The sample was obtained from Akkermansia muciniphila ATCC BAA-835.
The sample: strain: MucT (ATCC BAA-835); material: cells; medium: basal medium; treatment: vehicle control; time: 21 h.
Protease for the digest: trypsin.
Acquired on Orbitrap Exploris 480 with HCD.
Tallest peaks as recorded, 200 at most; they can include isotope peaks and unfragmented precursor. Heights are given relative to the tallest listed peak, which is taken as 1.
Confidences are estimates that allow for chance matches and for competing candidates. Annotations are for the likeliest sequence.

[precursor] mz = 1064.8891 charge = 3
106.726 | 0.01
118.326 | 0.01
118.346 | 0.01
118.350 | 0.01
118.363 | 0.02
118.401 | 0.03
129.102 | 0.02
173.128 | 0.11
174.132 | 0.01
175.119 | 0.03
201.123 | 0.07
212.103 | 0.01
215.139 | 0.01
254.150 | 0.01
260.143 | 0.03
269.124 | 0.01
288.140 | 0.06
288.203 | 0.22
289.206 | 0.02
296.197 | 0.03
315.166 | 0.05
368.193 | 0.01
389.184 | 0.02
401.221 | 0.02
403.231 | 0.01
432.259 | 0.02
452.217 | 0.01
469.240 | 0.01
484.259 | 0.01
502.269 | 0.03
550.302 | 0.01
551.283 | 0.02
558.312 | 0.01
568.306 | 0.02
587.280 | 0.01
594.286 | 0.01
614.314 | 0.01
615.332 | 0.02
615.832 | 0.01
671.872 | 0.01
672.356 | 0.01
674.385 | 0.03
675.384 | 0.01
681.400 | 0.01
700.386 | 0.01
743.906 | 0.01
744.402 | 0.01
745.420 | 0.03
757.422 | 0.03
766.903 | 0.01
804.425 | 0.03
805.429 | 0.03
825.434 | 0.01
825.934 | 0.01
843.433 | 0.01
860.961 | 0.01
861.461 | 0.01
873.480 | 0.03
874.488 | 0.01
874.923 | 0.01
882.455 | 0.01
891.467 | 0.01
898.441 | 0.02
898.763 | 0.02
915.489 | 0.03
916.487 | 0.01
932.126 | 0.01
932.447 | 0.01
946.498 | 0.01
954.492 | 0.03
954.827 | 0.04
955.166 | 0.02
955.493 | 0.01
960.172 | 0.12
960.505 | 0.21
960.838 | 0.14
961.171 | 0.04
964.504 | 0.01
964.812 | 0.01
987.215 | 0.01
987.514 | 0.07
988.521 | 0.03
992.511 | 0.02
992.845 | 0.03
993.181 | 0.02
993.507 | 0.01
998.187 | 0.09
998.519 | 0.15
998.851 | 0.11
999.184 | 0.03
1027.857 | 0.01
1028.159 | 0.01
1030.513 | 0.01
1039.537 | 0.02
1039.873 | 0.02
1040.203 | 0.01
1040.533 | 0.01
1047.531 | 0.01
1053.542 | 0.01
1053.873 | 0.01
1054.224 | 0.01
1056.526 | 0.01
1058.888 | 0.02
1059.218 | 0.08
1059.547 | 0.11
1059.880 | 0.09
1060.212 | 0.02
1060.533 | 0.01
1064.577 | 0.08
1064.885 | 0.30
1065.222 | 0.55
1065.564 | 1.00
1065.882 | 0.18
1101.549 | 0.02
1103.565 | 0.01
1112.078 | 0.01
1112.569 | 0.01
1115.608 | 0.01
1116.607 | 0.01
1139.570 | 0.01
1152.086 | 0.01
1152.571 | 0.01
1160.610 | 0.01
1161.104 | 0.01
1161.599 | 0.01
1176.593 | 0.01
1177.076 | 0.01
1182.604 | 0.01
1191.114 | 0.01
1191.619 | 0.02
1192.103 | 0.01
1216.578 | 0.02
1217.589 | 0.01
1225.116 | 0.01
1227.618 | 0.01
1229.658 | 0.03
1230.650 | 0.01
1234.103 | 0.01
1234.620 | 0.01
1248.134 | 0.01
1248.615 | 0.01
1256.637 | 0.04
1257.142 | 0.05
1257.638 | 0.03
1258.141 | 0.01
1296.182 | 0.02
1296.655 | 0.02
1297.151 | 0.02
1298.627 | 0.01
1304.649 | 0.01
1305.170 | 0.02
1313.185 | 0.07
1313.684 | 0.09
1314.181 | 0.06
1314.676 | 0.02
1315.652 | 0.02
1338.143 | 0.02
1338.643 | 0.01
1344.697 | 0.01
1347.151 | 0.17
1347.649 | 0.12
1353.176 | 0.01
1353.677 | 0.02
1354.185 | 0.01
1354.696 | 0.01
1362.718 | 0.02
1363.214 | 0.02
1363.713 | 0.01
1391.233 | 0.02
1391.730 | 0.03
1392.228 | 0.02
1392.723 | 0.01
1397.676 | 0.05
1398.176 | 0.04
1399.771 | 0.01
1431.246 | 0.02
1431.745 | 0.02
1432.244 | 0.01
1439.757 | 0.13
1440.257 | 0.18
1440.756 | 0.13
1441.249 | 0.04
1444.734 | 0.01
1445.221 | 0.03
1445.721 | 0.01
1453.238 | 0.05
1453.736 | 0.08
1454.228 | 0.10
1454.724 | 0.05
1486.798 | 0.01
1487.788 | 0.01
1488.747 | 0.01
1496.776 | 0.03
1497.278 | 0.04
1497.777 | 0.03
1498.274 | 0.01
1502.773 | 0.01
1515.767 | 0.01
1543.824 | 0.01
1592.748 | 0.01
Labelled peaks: 175.119: y(1) +R, 288.203: y(2) +L, 403.231: y(3) +D, 674.385: y(6) +GTL, 745.420: y(7) +A, 873.480: y(8) +Q, 987.514: y(9) +N, 1115.608: y(10) +K, 558.312: y(10) 2+, 1229.658: y(11) +N, 615.332: y(11) 2+, 671.872: y(12) 2+ +L, 1399.771: y(13) +G, 700.386: y(13) 2+, 1486.798: y(14) +S, 743.906: y(14) 2+, 825.434: y(15) 2+ +Y, 860.961: y(16) 2+ +A, 1191.114: y(21) 2+, 1256.637: y(22) 2+ +M, 1313.185: y(23) 2+ +I, 1362.718: y(24) 2+ +V, 1391.233: y(25) 2+ +G, 1439.757: y(26) 2+ +P, 960.172: y(26) 3+, 1496.776: y(27) 2+ +N, 998.187: y(27) 3+, 201.123: b(2) +SI, 315.166: b(3) +N, 469.240: b(5) +PG, 568.306: b(6) +V, 681.400: b(7) +I, 1039.537: b(19) 2+, 1103.565: b(20) 2+ +K, 1160.610: b(21) 2+ +N, 1453.238: b(27) 2+, 1182.604: y(21)-NH3 2+, 1248.134: y(22)-NH3 2+, 1431.246: y(26)-NH3 2+, 452.217: b(5)-NH3, 550.302: b(6)-H2O, 551.283: b(6)-NH3, 1030.513: b(19)-H2O 2+, 1152.086: b(21)-NH3 2+, 1444.734: b(27)-NH3 2+, 173.128: a(2), 1058.888: parent-H2O 3+, 1059.218: parent-NH3 3+, 1064.885: parent 3+, 212.103: int. NP, 215.139: int. TL, 254.150: int. PGV, 269.124: int. NPG, 368.193: int. NPGV, 401.221: int. GVIM, 174.132: a(2) M+1, 289.206: y(2) M+1, 615.832: y(11) 2+ M+1, 675.384: y(6) M+1, 744.402: y(14) 2+ M+1, 825.934: y(15) 2+ M+1, 861.461: y(16) 2+ M+1, 874.488: y(8) M+1, 960.505: y(26) 3+ M+1, 960.838: y(26) 3+ M+2, 961.171: y(26) 3+ M+3, 988.521: y(9) M+1, 998.519: y(27) 3+ M+1, 998.851: y(27) 3+ M+2, 999.184: y(27) 3+ M+3, 1059.547: parent-NH3 3+ M+1, 1059.880: parent-NH3 3+ M+2, 1060.212: parent-NH3 3+ M+3, 1065.222: parent 3+ M+1, 1065.564: parent 3+ M+2, 1116.607: y(10) M+1, 1161.104: b(21) 2+ M+1, 1161.599: b(21) 2+ M+2, 1191.619: y(21) 2+ M+1, 1257.142: y(22) 2+ M+1, 1257.638: y(22) 2+ M+2, 1258.141: y(22) 2+ M+3, 1313.684: y(23) 2+ M+1, 1314.181: y(23) 2+ M+2, 1314.676: y(23) 2+ M+3, 1363.214: y(24) 2+ M+1, 1363.713: y(24) 2+ M+2, 1391.730: y(25) 2+ M+1, 1392.228: y(25) 2+ M+2, 1392.723: y(25) 2+ M+3, 1431.745: y(26)-NH3 2+ M+1, 1432.244: y(26)-NH3 2+ M+2, 1440.257: y(26) 2+ M+1, 1440.756: y(26) 2+ M+2, 1441.249: y(26) 2+ M+3, 1453.736: b(27) 2+ M+1, 1454.228: b(27) 2+ M+2, 1454.724: b(27) 2+ M+3, 1487.788: y(14) M+1, 1497.278: y(27) 2+ M+1, 1497.777: y(27) 2+ M+2, 1498.274: y(27) 2+ M+3
Shortlist:
* SINPGVIMNNRLYAYSGLNKNQAGTLDLR (99%)
Monoisotopic mass: 3191.6510 Da
Error: -1.7 ppm
Intensity explained: 74%
Cleavages seen: 21 of 28
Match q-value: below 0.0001
From protein: alpha-L-fucosidase (Amuc_0010, B2UL68)